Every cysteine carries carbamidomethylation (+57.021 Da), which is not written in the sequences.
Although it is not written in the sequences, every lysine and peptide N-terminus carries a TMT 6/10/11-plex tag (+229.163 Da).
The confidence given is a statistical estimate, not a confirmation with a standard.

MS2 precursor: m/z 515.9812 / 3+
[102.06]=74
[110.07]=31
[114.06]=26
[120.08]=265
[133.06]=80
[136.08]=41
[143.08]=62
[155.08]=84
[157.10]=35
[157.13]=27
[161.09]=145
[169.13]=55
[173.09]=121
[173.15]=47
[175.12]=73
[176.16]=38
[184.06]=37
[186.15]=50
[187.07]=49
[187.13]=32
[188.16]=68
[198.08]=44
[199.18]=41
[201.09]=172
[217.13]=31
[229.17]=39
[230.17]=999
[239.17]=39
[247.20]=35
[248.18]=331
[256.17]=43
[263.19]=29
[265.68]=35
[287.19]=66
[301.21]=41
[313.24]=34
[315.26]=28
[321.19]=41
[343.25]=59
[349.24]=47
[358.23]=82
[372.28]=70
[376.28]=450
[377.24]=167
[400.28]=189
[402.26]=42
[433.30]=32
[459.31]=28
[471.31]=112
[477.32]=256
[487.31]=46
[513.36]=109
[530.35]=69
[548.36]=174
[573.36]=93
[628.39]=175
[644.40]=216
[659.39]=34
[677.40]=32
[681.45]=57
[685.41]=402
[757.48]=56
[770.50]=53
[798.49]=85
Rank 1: GLLDGLAEATK
Conf.: firm
Modified residues: only the fixed ones
Elemental formula: C63[13C]8H122N14[15N]2O21
Monoisotopic mass: 1544.9180 Da
Cleavages seen: 10 of 10
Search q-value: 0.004
Neutral mass: 1544.922 Da
Termini: one end was not made by the enzyme
Order not fixed by the main ion series: none
Ions assigned: imm. E at 102.06, whole tag at 230.17, y2 2+ at 239.17, y3-H2O 2+ at 265.68, b1 at 287.19, a2 at 372.28, y1 at 376.28, b2 at 400.28, y2-H2O at 459.31, y2 at 477.32, b3 at 513.36, y3-H2O at 530.35, y3 at 548.36, b4 at 628.39, y4-H2O at 659.39, y4 at 677.40, b5 at 685.41, a6 at 770.50, b6 at 798.49

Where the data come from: Sampled organism(s): Emiliania huxleyi. enzyme=trypsin. The peptide ions were fragmented by HCD; the mass spectrometer was Q Exactive HF.